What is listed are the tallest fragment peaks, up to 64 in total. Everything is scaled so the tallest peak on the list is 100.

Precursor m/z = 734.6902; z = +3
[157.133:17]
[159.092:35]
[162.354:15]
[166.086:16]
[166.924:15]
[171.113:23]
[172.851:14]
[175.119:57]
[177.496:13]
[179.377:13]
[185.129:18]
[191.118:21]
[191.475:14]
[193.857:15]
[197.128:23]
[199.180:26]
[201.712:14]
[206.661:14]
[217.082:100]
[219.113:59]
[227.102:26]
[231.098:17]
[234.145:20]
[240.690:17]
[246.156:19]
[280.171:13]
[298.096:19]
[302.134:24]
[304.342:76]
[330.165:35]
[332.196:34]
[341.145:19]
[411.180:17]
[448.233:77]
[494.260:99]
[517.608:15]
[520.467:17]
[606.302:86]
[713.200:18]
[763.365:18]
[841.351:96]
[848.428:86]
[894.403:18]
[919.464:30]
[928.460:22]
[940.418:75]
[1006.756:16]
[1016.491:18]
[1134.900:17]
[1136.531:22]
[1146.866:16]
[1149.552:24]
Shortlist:
1. C(+57.02)HLATEEVITEAIESAMAAR, 99%
Elemental formula: C91H152N26O33S2
Precursor mass error: +1.4 ppm
Cleavages seen: 11 of 19
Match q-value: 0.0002
Measured neutral mass: 2201.049 Da
Peak assignments: 175.119 = y1, 246.156 = y2, 298.096 = b2, 302.134 = ATE internal, 330.165 = IES internal, 411.180 = b3, 448.233 = y4, 606.302 = y6, 841.351 = b7, 848.428 = y8, 919.464 = y9, 940.418 = b8, 1136.531 = b10-H2O, 1149.552 = y11

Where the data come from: The proteins had been digested by trypsin. Mass spectrometer used: Q Exactive.